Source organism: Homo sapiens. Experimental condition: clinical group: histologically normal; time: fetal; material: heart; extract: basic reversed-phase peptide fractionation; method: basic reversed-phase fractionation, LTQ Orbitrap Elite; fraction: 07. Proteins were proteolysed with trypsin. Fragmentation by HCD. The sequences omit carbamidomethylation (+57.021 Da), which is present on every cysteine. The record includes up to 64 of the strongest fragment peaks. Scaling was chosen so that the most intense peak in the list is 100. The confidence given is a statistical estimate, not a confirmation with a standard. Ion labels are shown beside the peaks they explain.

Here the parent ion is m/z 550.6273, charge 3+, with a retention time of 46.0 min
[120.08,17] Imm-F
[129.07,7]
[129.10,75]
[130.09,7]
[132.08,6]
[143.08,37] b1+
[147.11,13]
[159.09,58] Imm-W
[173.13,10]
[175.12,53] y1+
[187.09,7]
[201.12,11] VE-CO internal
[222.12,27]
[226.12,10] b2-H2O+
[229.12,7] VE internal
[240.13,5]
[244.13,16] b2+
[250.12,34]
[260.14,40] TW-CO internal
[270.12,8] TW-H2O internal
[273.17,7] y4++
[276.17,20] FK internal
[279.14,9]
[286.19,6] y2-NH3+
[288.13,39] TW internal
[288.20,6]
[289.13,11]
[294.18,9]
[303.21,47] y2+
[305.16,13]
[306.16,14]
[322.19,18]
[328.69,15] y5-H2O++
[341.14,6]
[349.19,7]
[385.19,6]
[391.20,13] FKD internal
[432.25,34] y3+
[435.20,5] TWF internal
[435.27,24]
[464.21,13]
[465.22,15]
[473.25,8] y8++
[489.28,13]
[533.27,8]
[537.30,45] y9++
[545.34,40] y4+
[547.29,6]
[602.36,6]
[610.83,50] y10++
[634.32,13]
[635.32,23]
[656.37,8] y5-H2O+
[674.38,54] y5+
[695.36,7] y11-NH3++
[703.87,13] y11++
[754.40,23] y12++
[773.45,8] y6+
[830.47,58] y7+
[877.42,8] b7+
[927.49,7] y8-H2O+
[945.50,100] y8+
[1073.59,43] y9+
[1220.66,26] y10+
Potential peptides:
  (+43.01)-VTWFKDGVEIEKR (confidence 0.99)
Chemical formula: C75H116N20O22
Calculated monoisotopic mass: 1648.8573 Da
Matched intensity: 70%
Taxon: Homo sapiens
Observed mass: 1648.860 Da